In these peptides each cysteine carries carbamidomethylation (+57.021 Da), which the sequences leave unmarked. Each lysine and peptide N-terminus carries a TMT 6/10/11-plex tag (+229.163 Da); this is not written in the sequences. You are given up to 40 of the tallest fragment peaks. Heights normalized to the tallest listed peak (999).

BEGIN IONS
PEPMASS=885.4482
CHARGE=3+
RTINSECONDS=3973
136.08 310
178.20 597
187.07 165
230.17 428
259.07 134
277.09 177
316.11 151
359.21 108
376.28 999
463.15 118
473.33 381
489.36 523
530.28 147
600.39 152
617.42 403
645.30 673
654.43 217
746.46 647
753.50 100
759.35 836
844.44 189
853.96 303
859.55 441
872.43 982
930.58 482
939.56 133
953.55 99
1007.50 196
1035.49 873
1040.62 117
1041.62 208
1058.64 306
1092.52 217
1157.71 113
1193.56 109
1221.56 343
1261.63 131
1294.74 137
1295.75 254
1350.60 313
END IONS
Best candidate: EGGGN[Deamidated]NLYGEEM[Oxidation]VQALEQLK, secure, 98%
Formula: C108[13C]8H186N26[15N]2O40S; Monoisotopic mass: 2653.3311 Da; Error: -3.1 ppm; Intensity explained: 81%; Bond coverage: 17 of 19; Precursor neutral mass: 2653.323 Da
Interpreted peaks:
- y1, 376.28
- y2, 489.36
- y3, 617.42
- y4, 746.46
- y5, 859.55
- y6, 930.58
- y7, 1058.64
- y8, 1157.71
- b1, 359.21
- b4, 530.28
- b5, 645.30
- b6, 759.35
- b7, 872.43
- b8, 1035.49
- b9, 1092.52
- b10, 1221.56
- b11, 1350.60
- y3-NH3, 600.39
- y7-NH3, 1041.62
- a7, 844.44
- a8, 1007.50
- a10, 1193.56
- int GE, 187.07
- int EM[Oxidation]-H2O, 259.07
- int EM[Oxidation], 277.09
- int GEE, 316.11
- int GEEM[Oxidation], 463.15
- immonium Y, 136.08
- intact tag, 230.17

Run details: The sample was taken from Mus musculus. Experimental condition: run type: fraction series; material: liver; genotype: Hlcs floxed; time: 24 h fasted; tmt mix: eGFP-injected control and iCre-injected Hlcs liver knockout; fraction: 19. Enzyme used for proteolysis: trypsin. Tandem mass spectra were obtained on Orbitrap Fusion Lumos by means of HCD fragmentation.